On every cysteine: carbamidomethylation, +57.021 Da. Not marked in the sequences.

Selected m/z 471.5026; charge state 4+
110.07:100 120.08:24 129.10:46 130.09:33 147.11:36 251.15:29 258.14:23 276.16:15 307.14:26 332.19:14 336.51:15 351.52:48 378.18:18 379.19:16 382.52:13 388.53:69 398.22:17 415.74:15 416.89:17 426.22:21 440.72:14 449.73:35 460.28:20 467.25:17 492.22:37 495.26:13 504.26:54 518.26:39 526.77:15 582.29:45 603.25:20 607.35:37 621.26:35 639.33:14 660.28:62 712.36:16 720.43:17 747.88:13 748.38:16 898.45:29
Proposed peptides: {"HTRPTFTGHQIFALEK": 0.99}
Formula: C86H131N25O23
Explained intensity: 61%
Bond coverage: 8 of 15
Neutral mass: 1881.981 Da
Ions assigned:
147.11  y1 +K
276.16  y2 +E
460.28  y4 +AL
607.35  y5 +F
720.43  y6 +I
898.45  b8
449.73  b8^2
518.26  b9^2 +H
582.29  b10^2 +Q
388.53  b10^3
426.22  b11^3 +I
712.36  b12^2 +F
747.88  b13^2 +A
129.10  y1-18
130.09  y1-17
258.14  y2-18
415.74  y7-18^2
440.72  b8-18^2
467.25  parent-17^4
332.19  int(IFA)
110.07  imm. H
120.08  imm. F
748.38  b13^2 isotope

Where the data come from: Sample conditions: run type: standard. Fragmentation | HCD. Material: synthetic peptides.